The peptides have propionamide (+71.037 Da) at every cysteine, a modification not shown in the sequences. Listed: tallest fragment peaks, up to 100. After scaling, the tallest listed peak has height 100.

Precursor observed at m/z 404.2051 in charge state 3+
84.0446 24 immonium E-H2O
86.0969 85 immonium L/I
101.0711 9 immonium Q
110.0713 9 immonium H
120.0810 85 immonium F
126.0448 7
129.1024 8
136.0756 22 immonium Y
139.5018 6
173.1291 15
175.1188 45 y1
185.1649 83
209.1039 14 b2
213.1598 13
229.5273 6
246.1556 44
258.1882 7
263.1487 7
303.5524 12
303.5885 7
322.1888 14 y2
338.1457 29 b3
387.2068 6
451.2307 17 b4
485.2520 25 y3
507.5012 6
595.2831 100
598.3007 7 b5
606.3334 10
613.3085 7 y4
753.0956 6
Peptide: AHELFQYFR
How sure: very strong
Elemental formula: C58H79N15O14
Explained intensity: 53%
Bond coverage: 7 of 8
From protein: Long-chain-fatty-acid--CoA ligase (ACSL1, A0AAA9TPD6)
Measured neutral mass: 1209.593 Da
Cleavage: one end was not made by the enzyme

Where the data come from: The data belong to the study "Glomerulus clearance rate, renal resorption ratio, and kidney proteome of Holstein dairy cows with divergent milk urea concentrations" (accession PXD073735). Biological source: Bos taurus. Sample details: strain: German Holstein; material: kidney cortex and medulla; medium: total mixed ration, 15% crude protein. The sample was digested using trypsin. For these measurements the instrument was Q Exactive HF.